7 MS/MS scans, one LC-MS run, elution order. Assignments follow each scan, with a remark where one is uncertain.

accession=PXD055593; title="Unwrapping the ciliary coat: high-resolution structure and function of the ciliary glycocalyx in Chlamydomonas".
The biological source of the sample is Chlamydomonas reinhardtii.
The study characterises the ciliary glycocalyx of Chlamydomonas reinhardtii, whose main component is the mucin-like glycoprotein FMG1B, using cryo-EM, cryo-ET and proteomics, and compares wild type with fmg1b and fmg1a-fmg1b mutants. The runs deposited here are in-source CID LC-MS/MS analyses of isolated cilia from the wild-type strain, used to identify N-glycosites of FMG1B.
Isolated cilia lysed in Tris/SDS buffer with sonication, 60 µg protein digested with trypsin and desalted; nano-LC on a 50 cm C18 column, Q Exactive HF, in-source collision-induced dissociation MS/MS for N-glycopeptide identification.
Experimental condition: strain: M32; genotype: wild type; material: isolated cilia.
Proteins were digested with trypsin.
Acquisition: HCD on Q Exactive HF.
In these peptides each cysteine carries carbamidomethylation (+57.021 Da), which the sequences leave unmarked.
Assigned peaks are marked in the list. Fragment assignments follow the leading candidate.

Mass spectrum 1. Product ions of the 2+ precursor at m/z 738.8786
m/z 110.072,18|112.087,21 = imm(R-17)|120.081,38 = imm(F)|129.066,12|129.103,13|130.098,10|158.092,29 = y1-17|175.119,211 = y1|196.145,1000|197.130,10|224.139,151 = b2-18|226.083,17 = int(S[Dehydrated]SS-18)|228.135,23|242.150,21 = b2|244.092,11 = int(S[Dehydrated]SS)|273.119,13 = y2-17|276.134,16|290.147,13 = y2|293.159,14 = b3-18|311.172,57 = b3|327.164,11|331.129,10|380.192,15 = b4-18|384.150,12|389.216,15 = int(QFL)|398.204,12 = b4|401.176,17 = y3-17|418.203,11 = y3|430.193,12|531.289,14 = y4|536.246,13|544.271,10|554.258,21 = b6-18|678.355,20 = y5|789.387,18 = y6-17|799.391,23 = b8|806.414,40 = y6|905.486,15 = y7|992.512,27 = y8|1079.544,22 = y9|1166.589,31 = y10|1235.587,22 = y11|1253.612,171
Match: QIS[Dehydrated]SSSVQFLQDR, moderate, 70%

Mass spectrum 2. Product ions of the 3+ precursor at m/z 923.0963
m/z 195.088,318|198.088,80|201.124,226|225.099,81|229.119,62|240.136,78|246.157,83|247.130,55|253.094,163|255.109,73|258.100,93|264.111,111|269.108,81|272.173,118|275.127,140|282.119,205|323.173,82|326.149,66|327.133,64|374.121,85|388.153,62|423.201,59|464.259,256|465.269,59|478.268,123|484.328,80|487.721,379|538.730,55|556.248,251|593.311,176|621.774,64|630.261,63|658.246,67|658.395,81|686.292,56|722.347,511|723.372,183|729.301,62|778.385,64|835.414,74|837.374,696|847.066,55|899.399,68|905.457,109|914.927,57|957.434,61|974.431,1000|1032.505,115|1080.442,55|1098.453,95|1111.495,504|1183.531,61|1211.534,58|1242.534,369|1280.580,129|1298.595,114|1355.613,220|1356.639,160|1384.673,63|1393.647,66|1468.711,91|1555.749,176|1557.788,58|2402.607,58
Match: not identified

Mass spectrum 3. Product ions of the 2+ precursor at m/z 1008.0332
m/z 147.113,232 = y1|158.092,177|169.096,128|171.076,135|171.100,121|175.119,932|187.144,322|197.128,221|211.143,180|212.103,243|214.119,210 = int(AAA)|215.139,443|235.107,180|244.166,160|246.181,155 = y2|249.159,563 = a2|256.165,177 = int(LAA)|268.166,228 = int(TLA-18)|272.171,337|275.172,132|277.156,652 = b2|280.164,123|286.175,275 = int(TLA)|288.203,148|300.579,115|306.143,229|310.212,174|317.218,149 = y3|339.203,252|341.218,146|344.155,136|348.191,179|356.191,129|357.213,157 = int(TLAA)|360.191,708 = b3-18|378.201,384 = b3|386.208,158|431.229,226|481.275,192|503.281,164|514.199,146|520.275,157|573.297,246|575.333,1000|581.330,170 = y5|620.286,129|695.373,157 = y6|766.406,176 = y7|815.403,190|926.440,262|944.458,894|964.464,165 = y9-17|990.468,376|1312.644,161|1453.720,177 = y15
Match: YLTLAAAAASTTNANTYAVK, high, 90%
Modified residues: none; Formula: C89H143N23O30; Theoretical neutral mass: 2014.0371 Da; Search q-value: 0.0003; Cleavage: one end was not made by the enzyme

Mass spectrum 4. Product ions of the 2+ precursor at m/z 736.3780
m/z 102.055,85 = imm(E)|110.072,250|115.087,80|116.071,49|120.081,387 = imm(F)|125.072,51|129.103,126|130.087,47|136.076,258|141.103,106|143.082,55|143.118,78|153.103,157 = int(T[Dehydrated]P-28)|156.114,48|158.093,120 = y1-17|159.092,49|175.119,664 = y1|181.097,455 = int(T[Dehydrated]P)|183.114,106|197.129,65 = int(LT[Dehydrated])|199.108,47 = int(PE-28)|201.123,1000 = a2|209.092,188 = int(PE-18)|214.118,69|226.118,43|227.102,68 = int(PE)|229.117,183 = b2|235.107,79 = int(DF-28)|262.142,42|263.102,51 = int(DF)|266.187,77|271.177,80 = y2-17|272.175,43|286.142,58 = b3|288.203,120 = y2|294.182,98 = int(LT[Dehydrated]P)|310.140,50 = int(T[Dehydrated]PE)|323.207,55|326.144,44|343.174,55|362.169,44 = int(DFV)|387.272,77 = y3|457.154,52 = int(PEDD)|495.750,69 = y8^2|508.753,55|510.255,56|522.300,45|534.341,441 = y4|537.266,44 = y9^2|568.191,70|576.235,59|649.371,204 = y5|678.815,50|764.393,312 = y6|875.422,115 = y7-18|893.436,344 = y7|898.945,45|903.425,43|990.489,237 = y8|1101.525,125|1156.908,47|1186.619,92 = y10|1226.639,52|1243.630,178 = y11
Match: DLGLT[Dehydrated]PEDDFVLR, high, 90%
Modified residues: dehydration on T5; Formula: C66H102N16O22; Theoretical neutral mass: 1470.7355 Da; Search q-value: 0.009

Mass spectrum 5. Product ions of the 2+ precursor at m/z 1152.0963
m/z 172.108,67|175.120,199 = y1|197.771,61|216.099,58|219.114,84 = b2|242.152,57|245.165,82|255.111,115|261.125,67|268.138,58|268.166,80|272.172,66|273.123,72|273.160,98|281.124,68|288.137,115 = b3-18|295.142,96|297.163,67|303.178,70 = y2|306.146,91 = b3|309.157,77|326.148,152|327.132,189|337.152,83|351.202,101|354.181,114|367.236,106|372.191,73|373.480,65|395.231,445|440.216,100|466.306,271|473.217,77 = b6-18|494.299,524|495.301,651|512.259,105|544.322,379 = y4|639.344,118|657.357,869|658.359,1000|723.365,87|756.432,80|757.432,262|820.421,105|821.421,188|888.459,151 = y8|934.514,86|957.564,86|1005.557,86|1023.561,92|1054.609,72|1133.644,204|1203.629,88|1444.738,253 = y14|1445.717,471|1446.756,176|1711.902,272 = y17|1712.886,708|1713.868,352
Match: AFSAGGVPGLPGTGMLGTADQIQR selected as M+2, high, 90%
Modified residues: none; Formula: C99H161N29O32S; Theoretical neutral mass: 2300.1583 Da; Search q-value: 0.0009; Source protein: EF-hand domain-containing protein (CHLRE_16g652400v5, A0A2K3CSY2); Species: Chlamydomonas reinhardtii

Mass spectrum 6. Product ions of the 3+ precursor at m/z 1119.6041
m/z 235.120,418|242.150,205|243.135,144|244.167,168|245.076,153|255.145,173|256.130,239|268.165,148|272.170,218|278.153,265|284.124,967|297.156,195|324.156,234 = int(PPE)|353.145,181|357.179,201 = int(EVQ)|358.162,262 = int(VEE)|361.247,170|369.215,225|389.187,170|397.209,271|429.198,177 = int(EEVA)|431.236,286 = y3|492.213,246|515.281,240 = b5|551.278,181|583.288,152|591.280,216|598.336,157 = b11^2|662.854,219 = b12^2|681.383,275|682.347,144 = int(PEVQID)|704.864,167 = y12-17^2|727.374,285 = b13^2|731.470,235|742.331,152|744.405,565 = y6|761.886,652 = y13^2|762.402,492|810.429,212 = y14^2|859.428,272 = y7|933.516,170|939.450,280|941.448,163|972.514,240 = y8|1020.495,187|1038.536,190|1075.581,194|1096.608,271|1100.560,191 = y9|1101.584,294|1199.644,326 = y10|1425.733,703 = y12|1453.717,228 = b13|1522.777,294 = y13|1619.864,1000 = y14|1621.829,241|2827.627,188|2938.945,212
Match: KLTGDPHLSFVEEVALPPPEVQIDLAEQQR selected as M+1, high, 90%
Modified residues: none; Formula: C150H239N39O48; Theoretical neutral mass: 3354.7460 Da; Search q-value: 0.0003; Source protein: GTP-binding nuclear protein (CHLRE_03g191050v5, A8IRX5); Species: Chlamydomonas reinhardtii

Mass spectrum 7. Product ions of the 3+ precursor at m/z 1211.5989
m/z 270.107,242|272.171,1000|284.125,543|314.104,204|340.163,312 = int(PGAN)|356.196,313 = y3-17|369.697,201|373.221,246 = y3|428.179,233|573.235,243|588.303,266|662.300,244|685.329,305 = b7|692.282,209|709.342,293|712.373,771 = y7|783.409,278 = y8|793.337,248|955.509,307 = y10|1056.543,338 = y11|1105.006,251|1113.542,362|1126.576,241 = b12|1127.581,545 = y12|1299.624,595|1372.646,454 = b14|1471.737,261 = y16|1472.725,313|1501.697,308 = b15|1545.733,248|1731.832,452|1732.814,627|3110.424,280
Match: SRPGTADALSGLMDESAWAATATATAATATAPGANPTR selected as M+2, high, 90%
Modified residues: none; Formula: C151H244N46O56S; Theoretical neutral mass: 3629.7380 Da; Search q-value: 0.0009; Source protein: EF-hand domain-containing protein (CHLRE_03g144607v5, A0A2K3DV58); Species: Chlamydomonas reinhardtii